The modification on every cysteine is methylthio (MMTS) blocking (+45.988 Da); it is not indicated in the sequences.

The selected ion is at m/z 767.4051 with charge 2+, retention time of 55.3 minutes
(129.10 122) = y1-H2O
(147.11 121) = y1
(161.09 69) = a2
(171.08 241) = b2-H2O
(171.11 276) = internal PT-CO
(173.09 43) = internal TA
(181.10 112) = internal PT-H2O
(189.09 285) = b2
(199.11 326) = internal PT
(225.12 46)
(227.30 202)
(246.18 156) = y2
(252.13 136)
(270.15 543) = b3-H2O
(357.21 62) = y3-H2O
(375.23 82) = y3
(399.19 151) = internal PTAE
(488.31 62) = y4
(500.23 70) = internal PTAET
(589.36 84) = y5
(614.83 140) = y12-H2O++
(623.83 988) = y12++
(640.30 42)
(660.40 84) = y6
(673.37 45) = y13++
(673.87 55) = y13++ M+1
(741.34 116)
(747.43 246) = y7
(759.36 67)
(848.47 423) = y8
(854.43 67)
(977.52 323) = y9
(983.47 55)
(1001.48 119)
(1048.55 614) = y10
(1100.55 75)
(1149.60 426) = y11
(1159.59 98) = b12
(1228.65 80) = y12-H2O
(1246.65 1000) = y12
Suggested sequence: STVPTAETSATIEVK [0.99]
Modified residues: none; Elemental formula: C65H112N16O26; Theoretical neutral mass: 1532.7934 Da; Intensity explained: 89%; Backbone bonds with an ion: 13 of 14; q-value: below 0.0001; Specificity: one end was not made by the enzyme

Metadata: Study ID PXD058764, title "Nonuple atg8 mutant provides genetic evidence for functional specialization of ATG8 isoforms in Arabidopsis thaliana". The biological source of the sample is Arabidopsis thaliana. Experimental condition: strain: Col-0; material: seedlings, 7-day-old; extract: streptavidin pull-down of biotinylated proteins, on-bead trypsin digest. Protease for the digest: trypsin. Recorded with HCD fragmentation (instrument: Orbitrap Exploris 480).